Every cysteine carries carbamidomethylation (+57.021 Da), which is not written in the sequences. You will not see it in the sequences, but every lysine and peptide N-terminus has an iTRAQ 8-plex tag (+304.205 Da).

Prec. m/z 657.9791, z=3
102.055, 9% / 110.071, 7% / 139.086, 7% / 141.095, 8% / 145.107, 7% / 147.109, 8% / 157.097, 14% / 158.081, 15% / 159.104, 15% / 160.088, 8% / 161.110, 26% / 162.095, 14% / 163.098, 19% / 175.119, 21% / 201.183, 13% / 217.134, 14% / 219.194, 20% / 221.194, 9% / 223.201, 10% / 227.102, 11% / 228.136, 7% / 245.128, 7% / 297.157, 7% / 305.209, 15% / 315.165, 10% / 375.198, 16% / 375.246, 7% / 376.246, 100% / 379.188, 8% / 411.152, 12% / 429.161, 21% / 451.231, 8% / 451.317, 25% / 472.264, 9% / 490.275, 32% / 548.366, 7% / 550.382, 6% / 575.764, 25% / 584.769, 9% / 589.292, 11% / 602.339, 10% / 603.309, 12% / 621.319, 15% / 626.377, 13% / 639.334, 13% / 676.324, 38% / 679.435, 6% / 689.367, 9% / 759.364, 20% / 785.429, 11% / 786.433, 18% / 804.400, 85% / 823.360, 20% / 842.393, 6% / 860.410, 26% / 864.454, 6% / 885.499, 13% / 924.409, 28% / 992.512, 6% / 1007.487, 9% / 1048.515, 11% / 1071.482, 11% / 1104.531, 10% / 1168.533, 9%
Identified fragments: 175.119 y1 | 375.198 y3 | 589.292 y5 | 676.324 y6 | 823.360 y7 | 924.409 y8 | 1071.482 y9 | 1168.533 y10 | 584.769 y10^2 | 376.246 b1 | 602.339 b3 | 689.367 b4 | 804.400 b5 | 1048.515 b7 | 759.364 y7-CH4SO | 860.410 y8-CH4SO | 1104.531 y10-CH4SO | 575.764 y10-H2O^2 | 217.134 int. PF-CO | 227.102 int. PE | 245.128 int. PF | 429.161 int. PESD | 102.055 imm(E)
Call: APESDPFTM(+15.99)SVDAER (0.99)
Modified residues: oxidation on M9; Backbone bonds with an ion: 11 of 14; Taxon: Phaeodactylum tricornutum; Order not fixed by the main ion series: P2-E3, V11-D12, A13-E14

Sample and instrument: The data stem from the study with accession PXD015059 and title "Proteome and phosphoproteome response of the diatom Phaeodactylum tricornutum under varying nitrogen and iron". Biological source: Phaeodactylum tricornutum. Conditions of this sample: material: cells. Protease used: trypsin. The measurements were made on LTQ Orbitrap Velos.